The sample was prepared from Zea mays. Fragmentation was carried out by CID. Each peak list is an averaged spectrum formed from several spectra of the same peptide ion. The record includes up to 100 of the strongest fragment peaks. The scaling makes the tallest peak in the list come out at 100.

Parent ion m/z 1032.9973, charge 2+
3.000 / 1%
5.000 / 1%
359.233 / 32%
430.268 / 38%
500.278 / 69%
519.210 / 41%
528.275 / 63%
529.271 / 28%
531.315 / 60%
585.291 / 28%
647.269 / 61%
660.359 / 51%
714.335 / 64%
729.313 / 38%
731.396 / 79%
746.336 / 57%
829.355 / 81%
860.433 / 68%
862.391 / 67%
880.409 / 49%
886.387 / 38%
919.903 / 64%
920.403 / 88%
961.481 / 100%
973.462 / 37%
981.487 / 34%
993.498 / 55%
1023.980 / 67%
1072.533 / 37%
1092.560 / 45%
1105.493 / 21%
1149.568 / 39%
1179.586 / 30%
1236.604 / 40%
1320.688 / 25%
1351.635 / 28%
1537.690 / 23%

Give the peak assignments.
961.481 (y9) | 920.403 (y17^2+ M+1) | 829.355 (b7) | 731.396 (y7) | 500.278 (a4) | 860.433 (y8) | 862.391 (y16^2+) | 1023.980 (precursor-18^2+) | 919.903 (y17^2+) | 714.335 (b6) | 528.275 (b4) | 531.315 (y5) | 660.359 (y6) | 1236.604 (y12) | 886.387 (b8) | 430.268 (y4) | 359.233 (y3) | 1179.586 (y11) | 529.271 (b4 M+1) | 585.291 (b5) | 1351.635 (y13) | 1537.690 (y15)

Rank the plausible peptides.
{"LLDWGEDGFATEAETAALR": "99%"}

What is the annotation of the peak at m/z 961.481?
What appears at m/z 961.481 is y9, namely the last 9 residues (TEAETAALR), charge 1+.

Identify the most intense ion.
m/z 961.481 corresponds to y9, i.e. the last 9 residues (TEAETAALR), charge 1+.